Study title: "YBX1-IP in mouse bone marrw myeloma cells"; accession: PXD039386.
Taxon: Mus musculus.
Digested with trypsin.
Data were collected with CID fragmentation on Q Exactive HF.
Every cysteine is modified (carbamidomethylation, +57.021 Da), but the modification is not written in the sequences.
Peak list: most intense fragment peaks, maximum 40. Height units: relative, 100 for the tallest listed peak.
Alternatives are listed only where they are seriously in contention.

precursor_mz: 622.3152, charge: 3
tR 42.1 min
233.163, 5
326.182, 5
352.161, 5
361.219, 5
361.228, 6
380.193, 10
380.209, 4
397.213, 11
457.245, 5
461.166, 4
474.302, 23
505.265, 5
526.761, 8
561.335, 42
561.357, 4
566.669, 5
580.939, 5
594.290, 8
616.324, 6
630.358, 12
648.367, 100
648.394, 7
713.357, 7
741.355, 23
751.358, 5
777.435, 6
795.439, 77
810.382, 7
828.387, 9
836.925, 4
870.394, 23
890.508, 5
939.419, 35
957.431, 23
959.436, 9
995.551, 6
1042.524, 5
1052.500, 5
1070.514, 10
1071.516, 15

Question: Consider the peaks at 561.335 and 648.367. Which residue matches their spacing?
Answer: The step is 87.032; serine (S) has residue mass 87.032 and matches it.

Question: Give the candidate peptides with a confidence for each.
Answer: LEHVDFESLFSSLSVR
Estimated probability: 0.99
Next best: none found

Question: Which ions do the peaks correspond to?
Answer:
  648.37 y6+
  795.44 y7+
  561.34 y5+
  939.42 b8-H2O+
  957.43 b8+
  474.30 y4+
  741.36 b6+
  870.39 b7+
  630.36 y6-H2O+
  1070.51 b9+
  380.19 b3+
  594.29 b5+
  713.36 a6+
  995.55 y9+
  890.51 y8-H2O+
  1052.50 b9-H2O+
  352.16 internal-HVD
  361.22 y3+
  1042.52 a9+